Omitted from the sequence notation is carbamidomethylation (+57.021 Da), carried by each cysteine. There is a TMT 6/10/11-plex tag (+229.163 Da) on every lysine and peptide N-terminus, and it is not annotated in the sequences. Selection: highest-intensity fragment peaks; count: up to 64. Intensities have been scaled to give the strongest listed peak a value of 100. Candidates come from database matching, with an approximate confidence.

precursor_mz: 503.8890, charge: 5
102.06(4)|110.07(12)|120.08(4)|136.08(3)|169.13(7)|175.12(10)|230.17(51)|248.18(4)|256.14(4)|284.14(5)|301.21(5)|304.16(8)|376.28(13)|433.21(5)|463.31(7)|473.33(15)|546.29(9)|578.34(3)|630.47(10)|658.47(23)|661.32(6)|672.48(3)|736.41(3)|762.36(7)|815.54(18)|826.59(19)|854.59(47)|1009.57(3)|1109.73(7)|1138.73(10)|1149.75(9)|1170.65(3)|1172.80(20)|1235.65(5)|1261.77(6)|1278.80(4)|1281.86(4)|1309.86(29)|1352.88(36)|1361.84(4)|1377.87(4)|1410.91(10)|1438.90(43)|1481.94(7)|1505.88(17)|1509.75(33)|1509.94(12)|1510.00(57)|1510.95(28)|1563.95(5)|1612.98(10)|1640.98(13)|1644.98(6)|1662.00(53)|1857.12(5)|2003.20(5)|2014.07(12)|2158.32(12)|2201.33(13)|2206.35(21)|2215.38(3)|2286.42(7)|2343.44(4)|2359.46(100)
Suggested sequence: LKN(deam)KHEAMITDLEER (confidence 0.98)
Molecular formula: C101[13C]12H190N25[15N]3O33S; Monoisotopic mass: 2514.4084 Da; Intensity explained: 30%; Bond coverage: 12 of 14; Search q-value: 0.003; Protein: Myosin-9 (MYH9, P35579); Residues: 1021-1035; Protein's organism: Homo sapiens
Fragment annotation: y1 at 175.12, y2 at 304.16, y3 at 433.21, y4 at 546.29, y5 at 661.32, y6 at 762.36, b3 at 815.54, b4 at 1172.80, b5 at 1309.86, b6 at 1438.90, b7 at 1509.94, b8 at 1640.98, a5 at 1281.86, a6 at 1410.91, a7 at 1481.94, a8 at 1612.98, immonium E at 102.06, immonium H at 110.07, intact tag at 230.17

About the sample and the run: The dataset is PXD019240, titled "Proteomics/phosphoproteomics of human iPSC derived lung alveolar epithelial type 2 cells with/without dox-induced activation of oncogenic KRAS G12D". The origin of the sample is Homo sapiens. Conditions of this sample: strain: iPSC line with NKX2-1 GFP and SFTPC tdTomato reporters; material: iPSC-derived alveolar epithelial type 2 cells; genotype: doxycycline-inducible KRAS G12D in AAVS1; extract: whole proteome; tmt mix: doxycycline vs vehicle. Protein digestion was performed with trypsin. Tandem mass spectra were obtained on Q Exactive HF-X. Fragment peaks have been charge-reduced to 1+ wherever their charge could be determined.